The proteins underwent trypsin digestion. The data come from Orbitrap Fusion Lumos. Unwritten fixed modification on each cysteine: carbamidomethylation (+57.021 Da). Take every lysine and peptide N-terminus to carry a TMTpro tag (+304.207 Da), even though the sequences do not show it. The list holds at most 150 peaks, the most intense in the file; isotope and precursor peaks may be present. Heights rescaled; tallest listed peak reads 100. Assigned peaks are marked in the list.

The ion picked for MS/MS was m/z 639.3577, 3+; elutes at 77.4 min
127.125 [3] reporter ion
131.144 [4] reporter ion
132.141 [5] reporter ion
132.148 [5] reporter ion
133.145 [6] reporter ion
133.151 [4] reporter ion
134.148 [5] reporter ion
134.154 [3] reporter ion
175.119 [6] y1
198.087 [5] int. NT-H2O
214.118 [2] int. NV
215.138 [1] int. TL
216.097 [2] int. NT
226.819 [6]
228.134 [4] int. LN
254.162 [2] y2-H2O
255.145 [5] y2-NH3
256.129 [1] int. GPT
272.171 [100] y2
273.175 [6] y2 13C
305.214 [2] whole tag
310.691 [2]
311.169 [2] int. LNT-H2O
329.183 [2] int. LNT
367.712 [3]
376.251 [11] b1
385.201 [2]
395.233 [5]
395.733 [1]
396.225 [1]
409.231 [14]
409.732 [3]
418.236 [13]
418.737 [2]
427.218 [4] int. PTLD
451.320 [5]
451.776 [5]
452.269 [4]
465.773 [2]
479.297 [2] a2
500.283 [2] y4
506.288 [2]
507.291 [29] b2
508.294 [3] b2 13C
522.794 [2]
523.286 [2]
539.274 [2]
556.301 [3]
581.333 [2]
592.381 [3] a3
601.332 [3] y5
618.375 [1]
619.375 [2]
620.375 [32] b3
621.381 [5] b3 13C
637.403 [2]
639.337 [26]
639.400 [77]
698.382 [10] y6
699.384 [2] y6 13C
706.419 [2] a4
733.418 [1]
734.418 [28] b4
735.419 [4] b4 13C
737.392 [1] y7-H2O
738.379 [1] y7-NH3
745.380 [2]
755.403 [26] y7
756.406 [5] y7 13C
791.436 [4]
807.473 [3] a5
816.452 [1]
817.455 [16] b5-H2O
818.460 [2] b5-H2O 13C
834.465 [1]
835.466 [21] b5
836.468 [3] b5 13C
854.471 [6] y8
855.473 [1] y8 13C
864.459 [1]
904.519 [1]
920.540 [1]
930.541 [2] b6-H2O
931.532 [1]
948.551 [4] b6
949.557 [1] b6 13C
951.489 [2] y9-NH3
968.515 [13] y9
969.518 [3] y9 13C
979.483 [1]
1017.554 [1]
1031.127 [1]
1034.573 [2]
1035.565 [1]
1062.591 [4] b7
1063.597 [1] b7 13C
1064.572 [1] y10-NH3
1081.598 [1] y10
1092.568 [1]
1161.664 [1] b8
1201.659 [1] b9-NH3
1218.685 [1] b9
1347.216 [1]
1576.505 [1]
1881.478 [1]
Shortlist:
  AMLNTLNVGPTLDPR - 99%
Formula: C77[13C]7H143N21[15N]2O25S
Matched intensity: 67%
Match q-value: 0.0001
Precursor neutral mass: 1915.051 Da